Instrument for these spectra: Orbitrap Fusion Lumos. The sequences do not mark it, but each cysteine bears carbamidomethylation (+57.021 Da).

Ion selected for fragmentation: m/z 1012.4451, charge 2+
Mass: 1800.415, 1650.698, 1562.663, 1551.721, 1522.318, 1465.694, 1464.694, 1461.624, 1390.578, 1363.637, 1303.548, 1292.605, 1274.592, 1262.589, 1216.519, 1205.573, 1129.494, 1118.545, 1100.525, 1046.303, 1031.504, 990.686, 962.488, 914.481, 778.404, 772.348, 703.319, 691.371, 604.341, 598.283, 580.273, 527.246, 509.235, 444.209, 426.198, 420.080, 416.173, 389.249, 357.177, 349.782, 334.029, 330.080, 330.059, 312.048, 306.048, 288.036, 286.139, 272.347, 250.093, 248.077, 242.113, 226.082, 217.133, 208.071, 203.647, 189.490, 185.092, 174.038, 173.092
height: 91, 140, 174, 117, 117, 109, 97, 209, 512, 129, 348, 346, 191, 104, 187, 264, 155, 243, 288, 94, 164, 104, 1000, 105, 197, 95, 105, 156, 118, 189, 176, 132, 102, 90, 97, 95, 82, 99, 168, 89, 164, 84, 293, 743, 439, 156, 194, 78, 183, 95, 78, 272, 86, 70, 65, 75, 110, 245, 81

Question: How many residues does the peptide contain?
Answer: Peptide length = 20 residues.

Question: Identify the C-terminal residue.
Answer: Arginine, R.

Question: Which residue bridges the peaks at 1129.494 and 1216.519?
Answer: Observed difference: 87.025. Matching residue: serine (S). Residue mass: 87.032.

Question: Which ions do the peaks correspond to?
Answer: y3 = 389.249; y5 = 604.341; y6 = 691.371; y7 = 778.404; y9 = 962.488; y10 = 1129.494; y11 = 1216.519; y12 = 1303.548; y13 = 1390.578; y14 = 1461.624; y15 = 1562.663; y10-H3PO4 = 1031.504; y11-H3PO4 = 1118.545; y12-H3PO4 = 1205.573; y13-H3PO4 = 1292.605; y14-H3PO4 = 1363.637; y15-H3PO4 = 1464.694; y16-H3PO4 = 1551.721; b2-H2O = 185.092; b3-H2O = 286.139; b4-H2O = 357.177; b5-H2O = 444.209; b8-H2O = 703.319; internal-TA = 173.092; y15-H3PO4 M+1 = 1465.694

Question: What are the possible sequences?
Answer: TTTASTASSSS[Phospho]PSSSSQTIR
Match confidence: near certain
Lower-ranked matches: n/a